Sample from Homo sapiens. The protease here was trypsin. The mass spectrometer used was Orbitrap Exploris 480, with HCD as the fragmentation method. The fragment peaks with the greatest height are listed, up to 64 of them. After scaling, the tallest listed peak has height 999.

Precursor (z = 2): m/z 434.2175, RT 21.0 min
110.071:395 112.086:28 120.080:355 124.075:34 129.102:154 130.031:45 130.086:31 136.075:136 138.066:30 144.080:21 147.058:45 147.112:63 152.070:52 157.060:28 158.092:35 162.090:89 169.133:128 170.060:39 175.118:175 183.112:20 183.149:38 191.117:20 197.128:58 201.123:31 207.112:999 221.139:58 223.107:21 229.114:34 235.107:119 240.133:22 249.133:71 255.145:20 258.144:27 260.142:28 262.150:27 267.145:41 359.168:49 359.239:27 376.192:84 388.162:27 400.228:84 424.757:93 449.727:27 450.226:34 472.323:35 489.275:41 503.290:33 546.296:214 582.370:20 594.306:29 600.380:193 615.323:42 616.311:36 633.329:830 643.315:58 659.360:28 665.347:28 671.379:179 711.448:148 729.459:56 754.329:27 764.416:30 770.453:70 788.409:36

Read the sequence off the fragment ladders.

Precursor neutral mass is 866.420 Da (m/z 434.2175, charge state 2+).

y series | from C-terminus | start H2O + H+ (19.018):
y1 175.118: +156.100 = R
y2 262.150: +87.032 = S
y3 376.192: +114.042 = N
y4 489.275: +113.083 = L/I
y5 546.296: +57.021 = G
y6 633.329: +87.033 = S
Gap between the last y ion and the whole peptide (MH+): 234.10 = tentatively A + Y, or F + S, or H + P, order unknown

What the steps support is [234.10 Da]SGLNSR; they leave the rest open. L stands for leucine or isoleucine, which have the same mass.

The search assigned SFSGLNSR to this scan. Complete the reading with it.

234.10 Da is SF, whose residues add up to 234.100.
Peptide mass: 866.425 Da (calculated).

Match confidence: 99%
Peak annotations: imm R-NH3 112.09, imm F 120.08, y1-NH3+ 158.09, y1+ 175.12, a2+ 207.11, b2+ 235.11, internal SGL-H2O 240.13, internal SGL 258.14, y2+ 262.15, y3-NH3+ 359.17, y3+ 376.19, y4+ 489.28, y5+ 546.30, y6-H2O+ 615.32, y6+ 633.33